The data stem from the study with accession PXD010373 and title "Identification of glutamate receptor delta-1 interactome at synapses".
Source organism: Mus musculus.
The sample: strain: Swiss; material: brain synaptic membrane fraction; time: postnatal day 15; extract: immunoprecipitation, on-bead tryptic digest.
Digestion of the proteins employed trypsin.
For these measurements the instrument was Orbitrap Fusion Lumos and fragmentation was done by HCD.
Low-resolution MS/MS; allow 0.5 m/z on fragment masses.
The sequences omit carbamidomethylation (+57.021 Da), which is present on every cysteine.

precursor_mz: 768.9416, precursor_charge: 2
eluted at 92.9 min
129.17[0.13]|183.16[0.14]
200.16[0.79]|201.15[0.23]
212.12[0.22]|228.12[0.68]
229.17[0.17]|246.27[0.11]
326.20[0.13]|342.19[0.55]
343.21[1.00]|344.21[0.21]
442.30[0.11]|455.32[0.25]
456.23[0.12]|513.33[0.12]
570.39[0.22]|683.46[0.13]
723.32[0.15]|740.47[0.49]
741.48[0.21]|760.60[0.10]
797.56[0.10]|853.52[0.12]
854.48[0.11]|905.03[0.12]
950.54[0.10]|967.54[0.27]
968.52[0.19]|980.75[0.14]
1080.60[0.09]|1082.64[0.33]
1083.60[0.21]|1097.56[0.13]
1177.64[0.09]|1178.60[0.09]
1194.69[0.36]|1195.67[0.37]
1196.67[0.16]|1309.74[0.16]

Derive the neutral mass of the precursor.
1535.869 Da, the result of (m/z minus 1.00728) times 2.

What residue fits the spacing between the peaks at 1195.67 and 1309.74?
Subtraction gives 114.07, which matches the residue mass of asparagine (N) (114.04).

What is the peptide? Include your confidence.
NINIGDLNIKVPNL (secure, 99%)

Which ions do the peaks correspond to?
[(246.27, "y2"), (343.21, "y3"), (442.30, "y4"), (570.39, "y5"), (683.46, "y6"), (797.56, "y7"), (513.33, "y9(2+)"), (1082.64, "y10"), (1195.67, "y11"), (1309.74, "y12"), (228.12, "b2"), (342.19, "b3"), (455.32, "b4"), (740.47, "b7"), (854.48, "b8"), (967.54, "b9"), (1194.69, "b11"), (326.20, "y3-NH3"), (723.32, "b7-NH3"), (950.54, "b9-NH3"), (1177.64, "b11-NH3"), (200.16, "a2"), (741.48, "b7 iso1"), (968.52, "b9 iso1"), (1083.60, "y10 iso1"), (1196.67, "y11 iso1")]

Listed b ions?
b2, b3, b4, b7, b8, b9 and b11.